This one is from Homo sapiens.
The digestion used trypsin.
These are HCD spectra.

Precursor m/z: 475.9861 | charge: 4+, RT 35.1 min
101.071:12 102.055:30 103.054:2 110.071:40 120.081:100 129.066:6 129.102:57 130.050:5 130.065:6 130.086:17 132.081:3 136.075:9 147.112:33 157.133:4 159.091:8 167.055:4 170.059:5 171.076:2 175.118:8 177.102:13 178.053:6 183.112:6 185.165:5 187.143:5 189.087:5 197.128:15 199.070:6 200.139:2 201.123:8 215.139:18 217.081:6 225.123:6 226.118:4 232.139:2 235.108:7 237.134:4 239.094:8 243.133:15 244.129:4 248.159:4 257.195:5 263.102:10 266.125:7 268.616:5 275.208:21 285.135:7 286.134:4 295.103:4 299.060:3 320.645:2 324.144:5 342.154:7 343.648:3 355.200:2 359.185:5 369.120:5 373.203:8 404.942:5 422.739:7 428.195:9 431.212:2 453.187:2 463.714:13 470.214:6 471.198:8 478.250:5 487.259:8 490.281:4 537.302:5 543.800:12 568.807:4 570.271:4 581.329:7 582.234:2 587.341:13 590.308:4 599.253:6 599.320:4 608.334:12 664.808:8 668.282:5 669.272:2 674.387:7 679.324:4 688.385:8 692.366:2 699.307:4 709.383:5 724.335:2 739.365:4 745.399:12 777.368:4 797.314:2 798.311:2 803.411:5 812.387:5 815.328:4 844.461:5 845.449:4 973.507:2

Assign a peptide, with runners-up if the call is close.
GFHQESELEVHAFDKK, probability 99%

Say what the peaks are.
Q immonium = 101.071, E immonium = 102.055, H immonium = 110.071, F immonium = 120.081, y(1)-18 = 129.102, y(1)-17 = 130.086, y(1) = 147.112, a(2) = 177.102, int. ES-28 = 189.087, int. ES-18 = 199.070, int. EL-28 = 215.139, int. ES = 217.081, int. EL-18 = 225.123, int. FD-28 = 235.108, int. VH = 237.134, int. EL = 243.133, int. DK = 244.129, y(2)-18 = 257.195, int. FD = 263.102, int. HQ = 266.125, y(2) = 275.208, int. FH = 285.135, b(3)-18 = 324.144, b(3) = 342.154, b(6)^2+ = 343.648, y(6)^2+ = 373.203, y(7)^2+ = 422.739, b(4)-17 = 453.187, b(4) = 470.214, int. HAFD = 471.198, y(8)-18^2+ = 478.250, y(8)^2+ = 487.259, y(4) = 537.302, y(9)^2+ = 543.800, b(5)-17 = 582.234, b(5) = 599.253, y(10)-18^2+ = 599.320, y(5) = 608.334, b(6)-18 = 668.282, b(6)-17 = 669.272, y(6) = 745.399, b(7)-18 = 797.314, b(7)-17 = 798.311, b(7) = 815.328, y(7) = 844.461, y(8) = 973.507

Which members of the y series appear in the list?
y1, y2, y4, y5, y6, y7, y8 and y9.

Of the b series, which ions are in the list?
b3, b4, b5, b6 and b7.

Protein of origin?
Polyamine-modulated factor 1-binding protein 1 (PMFBP1, Q8TBY8), residues 799 to 814.

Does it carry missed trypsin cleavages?
1 missed, following K15.